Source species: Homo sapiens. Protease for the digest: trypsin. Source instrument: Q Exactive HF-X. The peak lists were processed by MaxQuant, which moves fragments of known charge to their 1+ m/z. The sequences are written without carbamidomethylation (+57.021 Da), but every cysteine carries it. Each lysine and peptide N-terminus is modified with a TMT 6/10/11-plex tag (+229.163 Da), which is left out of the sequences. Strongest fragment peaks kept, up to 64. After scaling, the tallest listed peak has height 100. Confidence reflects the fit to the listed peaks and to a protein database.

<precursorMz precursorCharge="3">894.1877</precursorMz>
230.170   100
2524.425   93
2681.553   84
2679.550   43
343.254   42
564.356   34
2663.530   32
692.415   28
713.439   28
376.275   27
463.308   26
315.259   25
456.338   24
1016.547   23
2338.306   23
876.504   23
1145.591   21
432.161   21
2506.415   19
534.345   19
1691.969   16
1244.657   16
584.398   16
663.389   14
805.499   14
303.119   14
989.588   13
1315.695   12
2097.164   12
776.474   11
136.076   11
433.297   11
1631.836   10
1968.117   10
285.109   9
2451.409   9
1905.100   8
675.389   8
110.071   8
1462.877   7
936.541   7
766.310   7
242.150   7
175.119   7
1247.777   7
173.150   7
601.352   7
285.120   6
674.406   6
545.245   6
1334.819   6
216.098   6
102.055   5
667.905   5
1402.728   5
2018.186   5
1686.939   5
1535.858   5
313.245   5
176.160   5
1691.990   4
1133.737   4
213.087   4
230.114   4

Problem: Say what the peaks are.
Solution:
* 376.275 = y1
* 433.297 = y2
* 534.345 = y3
* 663.389 = y4
* 776.474 = y5
* 1133.737 = y6
* 1247.777 = y7
* 1334.819 = y8
* 667.905 = y8++
* 1462.877 = y9
* 1691.969 = y11
* 1968.117 = y13
* 2097.164 = y14
* 2338.306 = y16
* 343.254 = b1
* 456.338 = b2
* 584.398 = b3
* 713.439 = b4
* 876.504 = b5
* 989.588 = b6
* 1905.100 = b12
* 2018.186 = b13
* 315.259 = a1
* 102.055 = immonium E
* 136.076 = immonium Y
* 230.170 = intact tag

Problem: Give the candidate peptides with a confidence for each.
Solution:
* ILQEYITQQSNKLETGK [99%]

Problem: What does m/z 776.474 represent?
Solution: m/z: 776.474 | Ion: y5 | Description: the last 5 residues (LETGK), charge 1+

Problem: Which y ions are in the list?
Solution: y1, y2, y3, y4, y5, y6, y7, y8, y9, y11, y13, y14 and y16.

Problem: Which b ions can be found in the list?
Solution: b1, b2, b3, b4, b5, b6, b12 and b13.

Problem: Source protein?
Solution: AP-1 complex subunit mu-2 (AP1M2, Q9Y6Q5), residues 130 to 146.